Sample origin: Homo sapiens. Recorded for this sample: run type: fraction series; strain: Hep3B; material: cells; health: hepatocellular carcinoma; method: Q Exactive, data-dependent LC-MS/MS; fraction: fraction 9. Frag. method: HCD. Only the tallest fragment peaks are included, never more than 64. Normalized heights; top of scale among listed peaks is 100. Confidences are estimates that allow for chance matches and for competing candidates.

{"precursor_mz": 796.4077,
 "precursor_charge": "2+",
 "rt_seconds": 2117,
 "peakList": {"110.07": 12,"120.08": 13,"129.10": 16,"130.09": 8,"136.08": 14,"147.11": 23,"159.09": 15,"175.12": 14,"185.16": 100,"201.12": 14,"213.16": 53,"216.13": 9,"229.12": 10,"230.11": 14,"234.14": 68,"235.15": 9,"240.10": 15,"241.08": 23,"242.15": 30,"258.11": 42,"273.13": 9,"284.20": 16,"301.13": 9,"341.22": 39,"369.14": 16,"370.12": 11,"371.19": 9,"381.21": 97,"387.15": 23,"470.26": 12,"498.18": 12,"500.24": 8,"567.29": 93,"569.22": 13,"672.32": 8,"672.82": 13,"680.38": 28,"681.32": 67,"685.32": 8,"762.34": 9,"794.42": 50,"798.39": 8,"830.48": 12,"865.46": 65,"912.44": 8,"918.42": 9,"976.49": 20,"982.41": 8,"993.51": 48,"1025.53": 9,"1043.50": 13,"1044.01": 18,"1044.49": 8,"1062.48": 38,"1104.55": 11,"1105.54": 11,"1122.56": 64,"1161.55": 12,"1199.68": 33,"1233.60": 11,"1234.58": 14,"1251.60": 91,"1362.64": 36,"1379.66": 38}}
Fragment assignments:
120.08 → Imm-F
129.10 → y1-H2O+
130.09 → y1-NH3+
147.11 → y1+
159.09 → Imm-W
185.16 → a2+
213.16 → b2+
216.13 → y2-H2O+
230.11 → internal QE-CO
234.14 → y2+
240.10 → internal QE-H2O
242.15 → internal LQ
258.11 → internal QE
341.22 → b3+
369.14 → internal QEE-H2O
371.19 → internal LQE
381.21 → y3+
387.15 → internal QEE
470.26 → b4+
500.24 → internal LQEE
567.29 → y4+
680.38 → y5+
681.32 → y11-H2O++
794.42 → y6+
865.46 → y7+
912.44 → b8+
976.49 → y8-NH3+
993.51 → y8+
1025.53 → b9+
1104.55 → y9-H2O+
1122.56 → y9+
1233.60 → y10-H2O+
1234.58 → y10-NH3+
1251.60 → y10+
1362.64 → y11-NH3+
1379.66 → y11+
Rank 1: VLQEEQANLWFSK
Est. probability: 99%
Next best: none close
Mods: none
Elemental formula: C73H110N18O22
Monoisotopic mass: 1590.8042 Da
Bond coverage: 11 of 12
Source protein: pre-rRNA 2'-O-ribose RNA methyltransferase FTSJ3 (FTSJ3, Q8IY81)
Residues: 520-532
Organism: Homo sapiens
Neutral mass: 1590.801 Da
Residues whose order the peaks leave open: V1-L2